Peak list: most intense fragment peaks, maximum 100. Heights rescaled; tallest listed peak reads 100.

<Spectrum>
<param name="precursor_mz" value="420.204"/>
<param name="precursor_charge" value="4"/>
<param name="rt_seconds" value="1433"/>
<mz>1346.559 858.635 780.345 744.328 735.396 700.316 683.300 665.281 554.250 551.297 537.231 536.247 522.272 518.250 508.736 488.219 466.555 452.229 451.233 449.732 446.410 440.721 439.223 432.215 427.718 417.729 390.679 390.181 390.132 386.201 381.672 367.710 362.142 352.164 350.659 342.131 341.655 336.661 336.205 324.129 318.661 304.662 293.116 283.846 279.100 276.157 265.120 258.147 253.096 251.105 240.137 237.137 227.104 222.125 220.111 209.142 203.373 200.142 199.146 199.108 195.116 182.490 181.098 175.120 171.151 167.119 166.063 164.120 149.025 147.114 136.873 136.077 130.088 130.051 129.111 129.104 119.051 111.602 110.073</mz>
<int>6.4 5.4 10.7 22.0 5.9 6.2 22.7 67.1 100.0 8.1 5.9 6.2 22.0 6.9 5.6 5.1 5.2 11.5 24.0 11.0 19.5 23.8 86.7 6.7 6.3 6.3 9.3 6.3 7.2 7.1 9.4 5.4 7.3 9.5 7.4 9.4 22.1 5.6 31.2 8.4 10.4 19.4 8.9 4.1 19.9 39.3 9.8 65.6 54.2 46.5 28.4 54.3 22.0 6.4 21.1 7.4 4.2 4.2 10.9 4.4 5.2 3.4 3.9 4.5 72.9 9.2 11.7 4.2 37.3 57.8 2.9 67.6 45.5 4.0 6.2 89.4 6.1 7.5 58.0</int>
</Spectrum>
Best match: VVHDAKM[+15.9949]TPEDYEK
Assignment confidence: 99%
Molecular formula: C72H112N18O26S; Monoisotopic mass: 1676.7716 Da; Intensity explained: 75%; Bond coverage: 10 of 13; Protein: NmrA-like family domain-containing protein 1 (NMRAL1, Q9HBL8); Location: 235-248; Organism: Homo sapiens; Residues whose order the peaks leave open: K6-T8
Marked peaks: [(147.114, "y1 +K"), (276.157, "y2 +E"), (439.223, "y3 +Y"), (554.250, "y4 +D"), (683.300, "y5 +E"), (780.345, "y6 +P"), (390.679, "y6^2"), (199.146, "b2 +VV"), (336.205, "b3 +H"), (451.233, "b4 +D"), (522.272, "b5 +A"), (449.732, "b8^2 +KM[+15.9949]T"), (129.104, "y1-18"), (130.088, "y1-17"), (258.147, "y2-18"), (665.281, "y5-18"), (381.672, "y6-18^2"), (440.721, "b8-18^2"), (171.151, "a2"), (181.098, "int. TP-18"), (199.108, "int. TP"), (200.142, "int. AK"), (209.142, "int. VH-28"), (227.104, "int. PE"), (237.137, "int. VH"), (251.105, "int. DY-28"), (253.096, "int. HD"), (265.120, "int. YE-28"), (279.100, "int. DY"), (293.116, "int. YE"), (342.131, "int. PED"), (352.164, "int. VHD"), (452.229, "int. HDAK"), (110.073, "immonium H"), (136.077, "immonium Y")]

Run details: Species: Homo sapiens. The proteins underwent trypsin digestion. Fragmentation used: HCD.